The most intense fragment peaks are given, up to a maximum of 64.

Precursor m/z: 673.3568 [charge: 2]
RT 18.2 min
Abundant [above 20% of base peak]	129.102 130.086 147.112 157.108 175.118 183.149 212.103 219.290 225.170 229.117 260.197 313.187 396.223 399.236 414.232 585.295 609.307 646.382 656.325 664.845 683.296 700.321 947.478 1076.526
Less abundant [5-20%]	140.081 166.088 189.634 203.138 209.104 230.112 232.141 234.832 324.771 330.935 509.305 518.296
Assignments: y_1 = 147.112, y_2 = 260.197, y_5 = 646.382, y_8 = 947.478, y_9 = 1076.526, b_3 = 399.236, b_5 = 585.295, b_6 = 700.321, y_1-H2O = 129.102, y_1-NH3 = 130.086, b_6-NH3 = 683.296, prec-NH3++ = 664.845
Candidate peptides:
1. RIEGEDRTELK (confidence 99%)
Mods: none
Chemical formula: C55H96N18O21
Theoretical neutral mass: 1344.6997 Da
Mass error: -0.5 ppm
Intensity explained: 46%
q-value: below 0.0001
From protein: Ribonuclease E (rne, B4ETC0)
Location: 142-152
Species: Proteus mirabilis
Observed mass: 1344.699 Da
Order not shown by the fragments: R1-I2, G4-E5, R7-E9

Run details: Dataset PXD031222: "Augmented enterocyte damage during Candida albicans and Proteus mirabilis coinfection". The study's record names Candida albicans and Proteus mirabilis HI4320. Experimental condition: strain: HI4320; medium: KBM cell culture medium; treatment: none (unconditioned medium); time: 5 h. Proteins were proteolysed with trypsin. Tandem mass spectra were obtained on Q Exactive HF.